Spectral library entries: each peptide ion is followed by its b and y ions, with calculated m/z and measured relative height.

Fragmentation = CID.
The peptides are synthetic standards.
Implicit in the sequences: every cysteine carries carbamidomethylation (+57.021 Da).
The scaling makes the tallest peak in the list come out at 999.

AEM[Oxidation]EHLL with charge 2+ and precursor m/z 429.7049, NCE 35
132.10 40 y1
201.09 330 b2
245.19 90 y2
307.62 30 b5++
329.67 200 y5++
348.12 60 b3
364.16 210 b6++
382.24 100 y3
394.19 160 y6++
477.16 30 b4
511.29 190 y4
614.22 160 b5
658.32 999 y5
727.31 170 b6
787.37 30 y6

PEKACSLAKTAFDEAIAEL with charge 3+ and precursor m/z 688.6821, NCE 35
261.14 30 y2
332.18 70 y3
355.20 20 b3
429.21 30 b8++
445.27 30 y4
493.26 20 b9++
516.30 20 y5
543.78 50 b10++
579.30 240 b11++
586.27 40 b5
604.31 20 y11++
639.83 110 y12++
645.35 390 y6
652.84 120 b12++
673.30 50 b6
710.35 40 b13++
739.89 10 y14++
760.37 40 y7
774.87 90 b14++
786.38 60 b7
810.39 340 b15++
819.91 30 y15++
855.42 50 y16++
857.42 20 b8
866.93 999 b16++
902.45 859 b17++
907.44 60 y8
919.47 20 y17++
966.97 869 b18++
978.48 10 y9
983.99 20 y18++
985.51 10 b9
1086.56 10 b10

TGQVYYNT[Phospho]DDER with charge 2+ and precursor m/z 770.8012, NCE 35
287.14 190 b3
304.16 190 y2
386.20 210 b4
415.14 10 y6++
419.19 80 y3
496.67 30 y7++
534.22 80 y4
549.27 160 b5
578.20 40 y8++
627.74 30 y9++
691.77 70 y10++
712.33 220 b6
715.23 120 y5
720.28 40 y11++
826.37 40 b7
829.27 260 y6
992.34 639 y7
1007.39 10 b8
1122.41 40 b9
1155.40 999 y8
1237.44 100 b10
1254.47 210 y9

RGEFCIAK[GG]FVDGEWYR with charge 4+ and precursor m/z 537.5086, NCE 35
175.12 30 y1
245.62 20 b4++
262.63 50 y3++
325.64 280 b5++
327.16 40 y4++
338.18 100 y2
343.17 40 b3
355.67 60 y5++
359.52 10 b8+++
382.18 280 b6++
408.54 30 b9+++
413.18 90 y6++
417.70 270 b7++
438.55 10 y9+++
441.56 40 b10+++
462.71 100 y7++
479.90 70 b11+++
490.24 120 b4
498.91 80 b12+++
499.92 120 y11+++
524.26 340 y3
553.26 30 y12+++
602.29 20 y13+++
603.95 50 b14+++
612.30 90 b9++
645.30 30 y14+++
650.27 380 b5
653.30 50 y4
657.32 280 y9++
658.31 290 b15+++
661.84 210 b10++
664.31 50 y15+++
692.84 999 y10++
710.33 60 y5
719.35 140 b11++
747.86 30 b12++
749.38 320 y11++
763.36 160 b6
812.38 90 b13++
825.35 70 y6
829.39 20 y12++
834.39 50 b7
905.42 10 b14++

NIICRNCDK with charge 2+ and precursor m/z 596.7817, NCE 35
228.13 121 b2
262.14 45 y2
268.61 30 y4++
329.18 30 b5++
341.22 61 b3
386.20 15 b6++
422.17 76 y3
426.68 30 y6++
466.22 121 b7++
483.22 500 y7++
501.25 166 b4
523.73 106 b8++
536.21 999 y4
539.76 318 y8++
657.35 45 b5
692.31 76 y5
771.39 76 b6
852.35 242 y6
931.42 166 b7
965.43 363 y7
1046.45 227 b8

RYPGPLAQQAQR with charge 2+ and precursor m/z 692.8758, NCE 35
303.18 70 y2
320.17 90 b2
374.21 20 y3
378.21 20 b7++
417.22 10 b3
442.24 20 b8++
456.26 40 y8++
474.25 40 b4
484.77 40 y9++
502.27 30 y4
506.27 20 b9++
533.29 130 y10++
541.79 50 b10++
605.82 20 b11++
614.83 70 y11++
630.33 60 y5
684.38 999 b6
701.37 30 y6
755.42 100 b7
814.45 10 y7
883.48 100 b8
911.51 40 y8
968.53 40 y9
1011.54 80 b9
1065.58 480 y10
1082.57 100 b10
1210.63 160 b11
1228.64 240 y11

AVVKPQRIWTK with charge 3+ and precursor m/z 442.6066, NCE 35
147.11 20 y1
171.11 110 b2
248.16 10 y2
270.18 20 b3
390.25 20 b7++
416.25 10 y6++
434.24 30 y3
464.77 350 y7++
528.82 210 y8++
539.83 10 b9++
547.32 20 y4
578.35 999 y9++
590.35 100 b10++
627.89 80 y10++
928.54 120 y7

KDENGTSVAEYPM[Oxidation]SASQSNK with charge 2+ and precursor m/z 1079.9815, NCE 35
373.17 20 b3
487.21 30 b4
516.24 10 b10++
544.24 20 b5
563.28 90 y5
564.75 40 y10++
597.77 30 b11++
629.27 20 y11++
634.32 60 y6
645.28 30 b6
719.81 30 b13++
721.35 90 y7
732.32 70 b7
831.38 240 b8
836.88 20 y16++
868.38 40 y8
902.42 549 b9
949.91 120 b18++
958.42 60 y18++
965.44 999 y9
1006.93 90 b19++
1015.93 50 y19++
1031.46 689 b10
1128.50 639 y10
1194.53 889 b11
1257.54 110 y11
1328.58 310 y12
1427.65 30 y13
1438.62 60 b13
1514.68 110 y14
1596.68 80 b15
1615.73 40 y15
1672.75 50 y16
1683.72 20 b16
1786.79 30 y17
1811.78 10 b17
1898.81 30 b18

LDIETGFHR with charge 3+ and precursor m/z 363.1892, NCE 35
175.12 10 y1
229.12 200 b2
230.13 20 y3++
258.64 10 y4++
309.16 90 y5++
312.18 30 y2
342.20 20 b3
373.68 60 y6++
430.22 999 y7++
459.25 10 y3
487.74 609 y8++
516.27 20 y4
617.32 60 y5
746.36 10 y6